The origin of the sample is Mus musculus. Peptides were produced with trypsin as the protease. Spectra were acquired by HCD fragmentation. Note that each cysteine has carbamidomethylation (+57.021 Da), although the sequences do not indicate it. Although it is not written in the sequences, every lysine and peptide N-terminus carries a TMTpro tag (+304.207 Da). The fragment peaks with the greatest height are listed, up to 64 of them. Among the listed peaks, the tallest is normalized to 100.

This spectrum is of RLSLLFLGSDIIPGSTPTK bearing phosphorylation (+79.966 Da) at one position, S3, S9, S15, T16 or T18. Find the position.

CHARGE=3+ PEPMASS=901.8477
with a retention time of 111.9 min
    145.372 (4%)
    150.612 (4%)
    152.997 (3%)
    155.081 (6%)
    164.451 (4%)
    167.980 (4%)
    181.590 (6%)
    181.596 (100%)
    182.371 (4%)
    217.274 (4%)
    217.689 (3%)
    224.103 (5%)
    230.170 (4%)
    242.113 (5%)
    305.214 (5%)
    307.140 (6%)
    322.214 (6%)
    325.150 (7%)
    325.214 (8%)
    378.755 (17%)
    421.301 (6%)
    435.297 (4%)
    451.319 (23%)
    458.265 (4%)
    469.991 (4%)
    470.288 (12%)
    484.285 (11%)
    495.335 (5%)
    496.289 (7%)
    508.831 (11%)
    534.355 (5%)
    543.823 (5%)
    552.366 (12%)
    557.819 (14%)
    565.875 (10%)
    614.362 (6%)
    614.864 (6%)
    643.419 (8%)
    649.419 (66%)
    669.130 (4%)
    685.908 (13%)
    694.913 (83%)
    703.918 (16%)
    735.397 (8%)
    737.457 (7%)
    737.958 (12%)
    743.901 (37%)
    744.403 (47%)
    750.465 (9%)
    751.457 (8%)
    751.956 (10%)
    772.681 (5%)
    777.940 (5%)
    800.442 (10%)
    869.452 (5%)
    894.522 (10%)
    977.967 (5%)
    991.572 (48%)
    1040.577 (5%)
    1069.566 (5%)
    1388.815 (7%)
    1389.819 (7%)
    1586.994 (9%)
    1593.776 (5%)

The site is S3, that is, RLS[Phospho]LLFLGSDIIPGSTPTK. b5++ at 484.285, b6++ at 557.819 and b7++ at 614.362 can be matched with the modification on S3, but not with it on S9. b6++ at 557.819, b10++ at 743.901 and y7 at 991.572: consistent with S3, not with S15. There is a fit between b6++ at 557.819, b10++ at 743.901 and y7 at 991.572 and S3, and none between b6++ at 557.819, b10++ at 743.901 and y7 at 991.572 and T16.

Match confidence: 99%
Peak assignments: 155.08 -> int. PG, 224.10 -> int. PGS-H2O, 242.11 -> int. PGS, 305.21 -> whole tag, 322.21 -> b3-H3PO4++, 325.21 -> y3++, 378.76 -> b4-H3PO4++, 435.30 -> b5-H3PO4++, 451.32 -> y1, 484.29 -> b5++, 496.29 -> y7++, 508.83 -> b6-H3PO4++, 534.36 -> y2-H2O, 543.82 -> y8-H2O++, 552.37 -> y2, 557.82 -> b6++, 614.36 -> b7++, 614.86 -> b7++ 13C, 643.42 -> b3-H3PO4, 649.42 -> y3, 694.91 -> b10-H3PO4++, 743.90 -> b10++, 744.40 -> b10++ 13C, 750.47 -> y4, 751.46 -> b11-H3PO4++, 751.96 -> b11-H3PO4++ 13C, 800.44 -> b11++, 894.52 -> y6, 991.57 -> y7, 1388.82 -> b10-H3PO4, 1389.82 -> b10-H3PO4 13C